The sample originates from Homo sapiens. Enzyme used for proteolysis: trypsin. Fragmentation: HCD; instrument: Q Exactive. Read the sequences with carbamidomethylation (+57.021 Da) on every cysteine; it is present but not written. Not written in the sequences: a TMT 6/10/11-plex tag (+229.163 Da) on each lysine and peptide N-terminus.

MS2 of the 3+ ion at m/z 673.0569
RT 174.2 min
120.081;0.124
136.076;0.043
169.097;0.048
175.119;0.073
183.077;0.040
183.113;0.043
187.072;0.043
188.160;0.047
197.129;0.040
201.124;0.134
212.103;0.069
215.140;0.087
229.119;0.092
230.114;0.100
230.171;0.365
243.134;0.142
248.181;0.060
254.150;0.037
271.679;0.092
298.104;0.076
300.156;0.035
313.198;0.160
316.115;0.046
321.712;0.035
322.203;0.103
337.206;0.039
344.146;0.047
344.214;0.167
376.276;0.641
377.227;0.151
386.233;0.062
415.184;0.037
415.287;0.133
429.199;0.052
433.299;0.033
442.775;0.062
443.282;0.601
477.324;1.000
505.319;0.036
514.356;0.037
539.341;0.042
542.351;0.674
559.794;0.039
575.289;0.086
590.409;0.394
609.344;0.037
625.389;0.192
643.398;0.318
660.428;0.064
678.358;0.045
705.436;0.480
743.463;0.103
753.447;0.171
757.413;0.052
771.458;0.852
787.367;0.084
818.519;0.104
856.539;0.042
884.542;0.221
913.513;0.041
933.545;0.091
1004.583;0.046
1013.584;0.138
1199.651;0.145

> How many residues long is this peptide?
Length: 14 residues.

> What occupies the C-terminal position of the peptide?
The residue is lysine (K).

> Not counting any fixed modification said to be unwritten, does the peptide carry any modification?
Negative.

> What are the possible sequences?
NVVTQLEADLDITK (0.99)

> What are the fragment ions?
y1 at 376.276 | y2 at 477.324 | y3 at 590.409 | y4 at 705.436 | y5 at 818.519 | y6 at 933.545 | y7 at 1004.583 | b1 at 344.214 | b2 at 443.282 | b3 at 542.351 | b4 at 643.398 | b5 at 771.458 | b6 at 884.542 | b7 at 1013.584 | b9 at 1199.651 | b4-H2O at 625.389 | b5-H2O at 753.447 | a2 at 415.287 | a3 at 514.356 | a5 at 743.463 | internal VT-H2O at 183.113 | internal AD at 187.072 | internal IT-H2O at 197.129 | internal VT at 201.124 | internal TQ-H2O at 212.103 | internal IT at 215.140 | internal DL at 229.119 | internal TQ at 230.114 | internal LE at 243.134 | internal EAD-H2O at 298.104 | internal ADL at 300.156 | internal EAD at 316.115 | internal DLD at 344.146 | internal ADLD at 415.184 | internal LEAD at 429.199 | intact tag at 230.171

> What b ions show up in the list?
b1, b2, b3, b4, b5, b6, b7 and b9.

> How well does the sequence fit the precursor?
The calculated m/z is 673.0576, so the error is -1.0 ppm.

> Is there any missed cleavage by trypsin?
No, none.

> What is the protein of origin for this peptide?
Testis-specific gene 10 protein (TSGA10, Q9BZW7), residues 618 to 631.